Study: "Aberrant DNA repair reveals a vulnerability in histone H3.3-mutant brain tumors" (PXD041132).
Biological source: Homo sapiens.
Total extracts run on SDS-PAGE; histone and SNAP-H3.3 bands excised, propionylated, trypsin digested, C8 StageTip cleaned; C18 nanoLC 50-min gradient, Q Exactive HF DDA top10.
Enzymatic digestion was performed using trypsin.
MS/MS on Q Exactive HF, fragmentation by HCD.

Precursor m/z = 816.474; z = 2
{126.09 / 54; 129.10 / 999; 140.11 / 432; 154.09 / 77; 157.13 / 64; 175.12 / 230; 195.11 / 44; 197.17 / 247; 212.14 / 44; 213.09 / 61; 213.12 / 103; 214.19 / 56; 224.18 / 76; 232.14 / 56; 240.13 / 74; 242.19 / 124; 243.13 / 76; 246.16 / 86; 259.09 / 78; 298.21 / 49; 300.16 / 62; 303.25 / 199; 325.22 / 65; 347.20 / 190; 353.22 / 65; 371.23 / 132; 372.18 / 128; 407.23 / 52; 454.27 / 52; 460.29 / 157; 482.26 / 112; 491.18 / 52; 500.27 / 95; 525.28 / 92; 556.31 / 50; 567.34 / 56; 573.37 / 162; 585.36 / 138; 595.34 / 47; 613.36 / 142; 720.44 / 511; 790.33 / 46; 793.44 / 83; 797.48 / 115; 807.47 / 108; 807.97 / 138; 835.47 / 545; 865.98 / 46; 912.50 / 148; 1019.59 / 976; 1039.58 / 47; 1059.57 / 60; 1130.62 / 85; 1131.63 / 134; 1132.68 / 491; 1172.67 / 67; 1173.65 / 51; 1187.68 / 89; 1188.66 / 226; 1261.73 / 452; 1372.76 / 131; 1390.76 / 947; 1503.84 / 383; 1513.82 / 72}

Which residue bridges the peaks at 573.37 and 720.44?
Gap of 147.07 observed, consistent with residue mass 147.07 for phenylalanine (F).

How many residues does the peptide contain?
Peptide length = 13 residues.

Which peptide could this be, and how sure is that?
KIEEIK[Propionyl]DFLLTAR (90%)

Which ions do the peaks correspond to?
175.12 -> y1 +R; 246.16 -> y2 +A; 347.20 -> y3 +T; 460.29 -> y4 +L; 573.37 -> y5 +L; 720.44 -> y6 +F; 835.47 -> y7 +D; 1019.59 -> y8 +K[Propionyl]; 1132.68 -> y9 +I; 1261.73 -> y10 +E; 1390.76 -> y11 +E; 1503.84 -> y12 +I; 242.19 -> b2 +KI; 371.23 -> b3 +E; 500.27 -> b4 +E; 613.36 -> b5 +I; 797.48 -> b6 +K[Propionyl]; 912.50 -> b7 +D; 1059.57 -> b8 +F; 1172.67 -> b9 +L; 1372.76 -> y11-H2O; 224.18 -> b2-H2O; 353.22 -> b3-H2O; 482.26 -> b4-H2O; 595.34 -> b5-H2O; 214.19 -> a2; 585.36 -> a5; 807.47 -> precursor-H2O++; 243.13 -> int. IE; 259.09 -> int. EE; 298.21 -> int. IK[Propionyl]; 300.16 -> int. K[Propionyl]D; 372.18 -> int. IEE; 807.97 -> precursor-H2O++ M+1

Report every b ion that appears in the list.
b2, b3, b4, b5, b6, b7, b8 and b9.

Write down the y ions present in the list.
y1, y2, y3, y4, y5, y6, y7, y8, y9, y10, y11 and y12.

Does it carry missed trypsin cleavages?
The enzyme failed to cut after K1, giving a count of 1.